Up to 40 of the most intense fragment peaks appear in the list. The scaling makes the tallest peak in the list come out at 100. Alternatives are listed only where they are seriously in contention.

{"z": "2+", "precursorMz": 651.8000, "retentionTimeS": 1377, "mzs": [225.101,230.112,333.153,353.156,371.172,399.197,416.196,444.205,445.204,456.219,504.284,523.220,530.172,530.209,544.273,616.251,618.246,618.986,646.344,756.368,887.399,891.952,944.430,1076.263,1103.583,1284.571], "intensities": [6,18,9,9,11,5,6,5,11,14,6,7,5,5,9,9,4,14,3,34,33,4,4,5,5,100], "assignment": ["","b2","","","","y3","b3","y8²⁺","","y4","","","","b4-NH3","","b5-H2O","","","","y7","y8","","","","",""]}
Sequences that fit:
  QTWMSNVGHDK (0.99)
Formula: C55H83N17O18S
Calculated monoisotopic mass: 1301.5823 Da
Explained intensity: 38%
Organism: Flavobacterium johnsoniae
Measured neutral mass: 1301.585 Da

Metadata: The sample is from Flavobacterium johnsoniae. Recorded for this sample: medium: CYE medium. The protease used was trypsin. The experiment used timsTOF Pro as its mass spectrometer.